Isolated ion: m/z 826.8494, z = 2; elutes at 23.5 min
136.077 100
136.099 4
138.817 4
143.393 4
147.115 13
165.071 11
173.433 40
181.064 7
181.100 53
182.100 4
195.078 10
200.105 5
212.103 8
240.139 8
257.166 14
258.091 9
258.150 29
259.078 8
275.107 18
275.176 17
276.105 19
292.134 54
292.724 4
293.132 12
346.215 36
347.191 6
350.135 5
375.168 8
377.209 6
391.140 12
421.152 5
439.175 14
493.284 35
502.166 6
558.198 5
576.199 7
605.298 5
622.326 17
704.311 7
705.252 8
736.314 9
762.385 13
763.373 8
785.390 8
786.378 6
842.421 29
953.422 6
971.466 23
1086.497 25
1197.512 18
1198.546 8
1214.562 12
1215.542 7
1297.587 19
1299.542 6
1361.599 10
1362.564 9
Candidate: YQM(ox)QDEGYEFAQK
Conf.: 99%
Calculated monoisotopic mass: 1651.6824 Da
Mass error: +1.1 ppm
Share of listed intensity explained: 62%
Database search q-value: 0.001
Order taken from the database: Y1-Q2
Fragment assignments: 136.08 immonium Y | 147.12 y1 | 200.11 internal AQ | 257.17 y2-H2O | 258.15 y2-NH3 | 275.11 b2-NH3 | 275.18 y2 | 276.11 internal QM(ox) | 292.13 b2 | 346.22 y3 | 439.18 b3 | 493.28 y4 | 605.30 y5-NH3 | 622.33 y5 | 736.31 y12-H2O(2+) | 785.39 y6 | 842.42 y7 | 971.47 y8 | 1086.50 y9 | 1197.51 y10-NH3 | 1214.56 y10 | 1297.59 y11-CH4SO | 1361.60 y11

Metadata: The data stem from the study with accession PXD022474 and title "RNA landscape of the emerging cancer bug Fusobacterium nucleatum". This one is from Fusobacterium nucleatum subsp. nucleatum ATCC 23726. Sample conditions: strain: ATCC 23726. The proteins had been digested by trypsin. The measurements used Orbitrap Fusion as the mass spectrometer and HCD for fragmentation.